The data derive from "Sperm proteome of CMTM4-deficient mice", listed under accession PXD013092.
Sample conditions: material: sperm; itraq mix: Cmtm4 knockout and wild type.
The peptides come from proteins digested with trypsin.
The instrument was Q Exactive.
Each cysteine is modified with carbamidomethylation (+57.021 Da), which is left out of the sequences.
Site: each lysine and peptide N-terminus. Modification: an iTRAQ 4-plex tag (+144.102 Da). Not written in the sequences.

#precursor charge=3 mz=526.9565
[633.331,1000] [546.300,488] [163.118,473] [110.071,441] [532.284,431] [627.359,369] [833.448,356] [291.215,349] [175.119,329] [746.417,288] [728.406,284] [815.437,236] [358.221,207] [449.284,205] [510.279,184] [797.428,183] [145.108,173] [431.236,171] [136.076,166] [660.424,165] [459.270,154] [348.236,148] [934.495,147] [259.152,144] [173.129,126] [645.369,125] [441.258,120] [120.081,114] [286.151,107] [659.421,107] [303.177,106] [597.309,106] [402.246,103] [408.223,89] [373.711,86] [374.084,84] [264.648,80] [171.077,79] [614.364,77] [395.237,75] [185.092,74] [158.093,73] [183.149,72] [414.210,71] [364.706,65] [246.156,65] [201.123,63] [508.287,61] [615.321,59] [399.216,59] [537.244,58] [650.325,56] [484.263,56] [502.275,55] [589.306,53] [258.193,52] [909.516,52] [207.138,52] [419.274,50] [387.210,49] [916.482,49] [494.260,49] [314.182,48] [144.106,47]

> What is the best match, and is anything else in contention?
NVTSVTSLTTQQR (99%)

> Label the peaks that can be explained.
145.108 (whole tag), 158.093 (y1-NH3+), 173.129 (internal-VT-CO), 175.119 (y1+), 201.123 (internal-VT), 259.152 (b1+), 286.151 (y2-NH3+), 303.177 (y2+), 358.221 (b2+), 364.706 (y6-H2O++), 373.711 (y6++), 408.223 (y7-H2O++), 414.210 (y3-NH3+), 431.236 (y3+), 441.258 (b3-H2O+), 459.270 (b3+), 532.284 (y4+), 546.300 (b4+), 615.321 (y5-H2O+), 627.359 (b5-H2O+), 633.331 (y5+), 645.369 (b5+), 728.406 (b6-H2O+), 746.417 (b6+), 815.437 (b7-H2O+), 833.448 (b7+), 916.482 (y8-H2O+), 934.495 (y8+)

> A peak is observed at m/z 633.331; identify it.
m/z 633.331 is y5+: the last 5 residues (TTQQR), charge 1+.

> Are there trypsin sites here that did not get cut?
No missed cleavages.

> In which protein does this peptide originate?
Myb-binding protein 1A (Mybbp1a, Q7TPV4), residues 556 to 568.

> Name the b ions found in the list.
b1, b2, b3, b4, b5, b6 and b7.